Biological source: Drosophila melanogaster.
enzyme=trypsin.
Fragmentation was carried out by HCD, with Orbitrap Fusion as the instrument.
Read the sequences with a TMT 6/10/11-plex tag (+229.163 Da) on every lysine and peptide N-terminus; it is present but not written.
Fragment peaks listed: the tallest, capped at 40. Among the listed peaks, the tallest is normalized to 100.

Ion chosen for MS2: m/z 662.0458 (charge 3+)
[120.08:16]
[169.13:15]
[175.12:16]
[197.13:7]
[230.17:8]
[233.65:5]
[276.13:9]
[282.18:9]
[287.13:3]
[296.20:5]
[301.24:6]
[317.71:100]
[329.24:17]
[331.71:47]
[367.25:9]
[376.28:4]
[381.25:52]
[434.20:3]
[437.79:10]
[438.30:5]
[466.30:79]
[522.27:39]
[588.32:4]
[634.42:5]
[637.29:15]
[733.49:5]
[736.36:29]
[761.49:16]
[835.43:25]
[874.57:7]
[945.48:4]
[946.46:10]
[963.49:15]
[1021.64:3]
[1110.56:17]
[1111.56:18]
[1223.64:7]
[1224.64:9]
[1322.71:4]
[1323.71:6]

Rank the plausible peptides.
VHPVVLFQVVDAFER
Confidence in the match: near certain, 99%

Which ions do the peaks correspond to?
120.08 = immonium F | 169.13 = int(PV-28) | 175.12 = y1 | 197.13 = int(PV) | 230.17 = intact tag | 233.65 = b2^2 | 276.13 = int(FQ) | 282.18 = b3^2 | 287.13 = y2-17 | 296.20 = int(PVV) | 301.24 = a1 | 329.24 = b1 | 331.71 = b4^2 | 381.25 = b5^2 | 434.20 = y3-17 | 437.79 = b6^2 | 438.30 = a2 | 466.30 = b2 | 522.27 = y4 | 637.29 = y5 | 733.49 = a5 | 736.36 = y6 | 761.49 = b5 | 835.43 = y7 | 874.57 = b6 | 945.48 = y8-18 | 946.46 = y8-17 | 963.49 = y8 | 1021.64 = b7 | 1110.56 = y9 | 1111.56 = y9 isotope | 1223.64 = y10 | 1224.64 = y10 isotope | 1322.71 = y11

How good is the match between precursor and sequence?
+0.6 ppm, based on a calculated m/z of 662.0454.